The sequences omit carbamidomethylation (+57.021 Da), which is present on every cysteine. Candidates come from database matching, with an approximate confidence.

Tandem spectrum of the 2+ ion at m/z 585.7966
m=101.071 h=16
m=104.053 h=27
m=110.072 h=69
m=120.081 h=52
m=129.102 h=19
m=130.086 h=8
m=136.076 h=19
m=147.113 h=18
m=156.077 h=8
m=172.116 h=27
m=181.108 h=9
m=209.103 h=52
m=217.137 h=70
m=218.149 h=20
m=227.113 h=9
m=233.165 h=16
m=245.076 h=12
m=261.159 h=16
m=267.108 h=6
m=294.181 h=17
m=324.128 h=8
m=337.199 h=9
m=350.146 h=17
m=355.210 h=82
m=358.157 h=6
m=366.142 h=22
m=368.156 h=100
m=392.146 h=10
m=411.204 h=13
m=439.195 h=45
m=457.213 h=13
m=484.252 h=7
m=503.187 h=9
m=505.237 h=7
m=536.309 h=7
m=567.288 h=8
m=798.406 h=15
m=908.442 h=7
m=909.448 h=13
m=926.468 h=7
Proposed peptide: MLQFDELFK
Estimated confidence: almost certain
PTMs: none | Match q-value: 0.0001 | Taxon: Rattus norvegicus | Observed mass: 1169.579 Da
Fragment matches:
m=101.071 h=16 (immonium Q)
m=104.053 h=27 (immonium M)
m=110.072 h=69 (n/a)
m=120.081 h=52 (immonium F)
m=129.102 h=19 (y1-H2O)
m=130.086 h=8 (y1-NH3)
m=136.076 h=19 (n/a)
m=147.113 h=18 (y1)
m=156.077 h=8 (n/a)
m=172.116 h=27 (n/a)
m=181.108 h=9 (n/a)
m=209.103 h=52 (n/a)
m=217.137 h=70 (a2)
m=218.149 h=20 (n/a)
m=227.113 h=9 (n/a)
m=233.165 h=16 (n/a)
m=245.076 h=12 (n/a)
m=261.159 h=16 (n/a)
m=267.108 h=6 (n/a)
m=294.181 h=17 (y2)
m=324.128 h=8 (n/a)
m=337.199 h=9 (n/a)
m=350.146 h=17 (n/a)
m=355.210 h=82 (n/a)
m=358.157 h=6 (n/a)
m=366.142 h=22 (n/a)
m=368.156 h=100 (n/a)
m=392.146 h=10 (int FDE)
m=411.204 h=13 (n/a)
m=439.195 h=45 (n/a)
m=457.213 h=13 (n/a)
m=484.252 h=7 (n/a)
m=503.187 h=9 (n/a)
m=505.237 h=7 (n/a)
m=536.309 h=7 (y4)
m=567.288 h=8 (n/a)
m=798.406 h=15 (y6)
m=908.442 h=7 (y7-H2O)
m=909.448 h=13 (n/a)
m=926.468 h=7 (y7)

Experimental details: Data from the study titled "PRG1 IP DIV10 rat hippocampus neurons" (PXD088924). In terms of species, the sample is from Rattus norvegicus. Conditions of this sample: material: primary hippocampal neurons, immunoprecipitate; time: 10 days in vitro. The proteins were cleaved with trypsin. For these measurements the instrument was Q Exactive HF-X. The software merged each recognised isotope cluster into one peak at charge 1.